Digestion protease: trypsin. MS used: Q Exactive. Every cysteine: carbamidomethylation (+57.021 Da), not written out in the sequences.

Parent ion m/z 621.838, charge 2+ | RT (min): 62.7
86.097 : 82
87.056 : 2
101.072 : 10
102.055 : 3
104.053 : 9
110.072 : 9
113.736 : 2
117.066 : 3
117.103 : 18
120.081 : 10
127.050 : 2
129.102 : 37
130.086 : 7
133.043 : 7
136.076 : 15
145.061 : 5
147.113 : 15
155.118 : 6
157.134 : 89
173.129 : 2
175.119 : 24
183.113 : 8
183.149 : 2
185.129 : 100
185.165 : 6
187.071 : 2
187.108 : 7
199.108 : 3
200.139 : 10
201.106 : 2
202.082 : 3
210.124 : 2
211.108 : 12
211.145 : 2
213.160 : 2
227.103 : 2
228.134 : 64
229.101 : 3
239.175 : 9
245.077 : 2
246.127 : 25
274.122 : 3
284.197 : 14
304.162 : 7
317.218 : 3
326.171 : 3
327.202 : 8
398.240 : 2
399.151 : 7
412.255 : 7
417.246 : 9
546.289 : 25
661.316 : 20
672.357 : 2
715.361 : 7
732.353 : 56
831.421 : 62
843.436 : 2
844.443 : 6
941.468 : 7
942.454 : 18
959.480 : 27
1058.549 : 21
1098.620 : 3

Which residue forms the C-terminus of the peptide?
Arginine, written R.

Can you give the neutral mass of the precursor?
A neutral mass of 1241.661 Da follows from (m/z − 1.00728) × 2.

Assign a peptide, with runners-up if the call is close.
AIVQVADELER, near certain

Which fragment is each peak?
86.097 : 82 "L/I immonium"
87.056 : 2 "?"
101.072 : 10 "Q immonium"
102.055 : 3 "E immonium"
104.053 : 9 "?"
110.072 : 9 "?"
113.736 : 2 "?"
117.066 : 3 "?"
117.103 : 18 "?"
120.081 : 10 "?"
127.050 : 2 "?"
129.102 : 37 "?"
130.086 : 7 "?"
133.043 : 7 "?"
136.076 : 15 "?"
145.061 : 5 "?"
147.113 : 15 "?"
155.118 : 6 "?"
157.134 : 89 "a2"
173.129 : 2 "?"
175.119 : 24 "y1"
183.113 : 8 "?"
183.149 : 2 "?"
185.129 : 100 "b2"
185.165 : 6 "internal IV-CO"
187.071 : 2 "internal AD"
187.108 : 7 "?"
199.108 : 3 "?"
200.139 : 10 "internal VQ-CO"
201.106 : 2 "?"
202.082 : 3 "?"
210.124 : 2 "?"
211.108 : 12 "?"
211.145 : 2 "?"
213.160 : 2 "internal IV"
227.103 : 2 "?"
228.134 : 64 "internal VQ"
229.101 : 3 "?"
239.175 : 9 "?"
245.077 : 2 "internal DE"
246.127 : 25 "?"
274.122 : 3 "?"
284.197 : 14 "b3"
304.162 : 7 "y2"
317.218 : 3 "?"
326.171 : 3 "?"
327.202 : 8 "internal VQV"
398.240 : 2 "internal VQVA"
399.151 : 7 "?"
412.255 : 7 "b4"
417.246 : 9 "y3"
546.289 : 25 "y4"
661.316 : 20 "y5"
672.357 : 2 "?"
715.361 : 7 "?"
732.353 : 56 "y6"
831.421 : 62 "y7"
843.436 : 2 "?"
844.443 : 6 "?"
941.468 : 7 "y8-H2O"
942.454 : 18 "y8-NH3"
959.480 : 27 "y8"
1058.549 : 21 "y9"
1098.620 : 3 "?"

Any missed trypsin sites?
There are none.

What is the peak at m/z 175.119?
That's y1 at m/z 175.119, in other words the last residue (R), charge 1+.